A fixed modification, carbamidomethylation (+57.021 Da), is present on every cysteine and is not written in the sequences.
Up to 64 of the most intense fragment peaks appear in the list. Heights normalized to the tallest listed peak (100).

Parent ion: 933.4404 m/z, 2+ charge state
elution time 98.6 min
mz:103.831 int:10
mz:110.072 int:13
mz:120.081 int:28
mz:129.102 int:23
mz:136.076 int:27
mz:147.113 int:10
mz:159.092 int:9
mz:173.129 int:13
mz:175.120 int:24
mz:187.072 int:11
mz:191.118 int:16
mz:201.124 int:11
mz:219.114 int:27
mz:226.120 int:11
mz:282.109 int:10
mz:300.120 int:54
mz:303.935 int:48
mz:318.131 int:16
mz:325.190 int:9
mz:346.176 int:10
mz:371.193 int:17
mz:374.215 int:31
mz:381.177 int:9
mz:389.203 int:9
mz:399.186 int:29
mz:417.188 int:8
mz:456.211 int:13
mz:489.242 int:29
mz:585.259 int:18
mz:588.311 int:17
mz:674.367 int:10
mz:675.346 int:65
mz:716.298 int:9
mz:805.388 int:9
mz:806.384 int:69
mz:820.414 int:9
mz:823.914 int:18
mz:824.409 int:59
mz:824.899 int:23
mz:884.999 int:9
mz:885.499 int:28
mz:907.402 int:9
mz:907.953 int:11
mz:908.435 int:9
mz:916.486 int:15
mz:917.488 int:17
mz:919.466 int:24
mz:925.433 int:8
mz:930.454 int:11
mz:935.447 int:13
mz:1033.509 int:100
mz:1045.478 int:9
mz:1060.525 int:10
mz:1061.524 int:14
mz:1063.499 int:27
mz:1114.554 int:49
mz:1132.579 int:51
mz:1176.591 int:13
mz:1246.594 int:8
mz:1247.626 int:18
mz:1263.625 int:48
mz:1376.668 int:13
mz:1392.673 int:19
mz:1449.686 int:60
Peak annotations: 1033.51 is y(9), 806.38 is y(7), 675.35 is y(6), 1449.69 is y(13), 300.12 is b(3)-18, 1132.58 is y(10), 1263.63 is y(11), 374.22 is y(3), 489.24 is y(4), 399.19 is b(4)-18, 919.47 is y(8), 175.12 is y(1), 1392.67 is y(12), 585.26 is b(6)-18, 588.31 is y(5), 318.13 is b(3), 173.13 is int(TV-28), 456.21 is b(5)-18, 201.12 is int(TV), 187.07 is int(GE), 716.30 is b(7)-18, 1246.59 is y(11)-17
Rank 1: ESTVGEMVNLMSVDAQR
Confidence: 99%
PTMs: none; Monoisotopic mass: 1864.8659 Da; Precursor error: +0.2 ppm; Backbone bonds with an ion: 13 of 16; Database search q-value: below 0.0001; From protein: ATP-binding cassette sub-family C member 3 (Abcc3, B2RX12); Protein positions: 402-418; Order taken from the database: E1-T3, A15-Q16

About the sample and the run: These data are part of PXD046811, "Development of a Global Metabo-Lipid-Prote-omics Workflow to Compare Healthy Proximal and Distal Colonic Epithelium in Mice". The sample was obtained from Mus musculus. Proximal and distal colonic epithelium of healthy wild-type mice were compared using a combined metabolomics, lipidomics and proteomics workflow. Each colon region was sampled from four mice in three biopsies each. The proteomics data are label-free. Experimental condition: genotype: wild type; health: healthy. Protease used: trypsin. Instrument used: Q Exactive HF-X. Fragmentation used: HCD.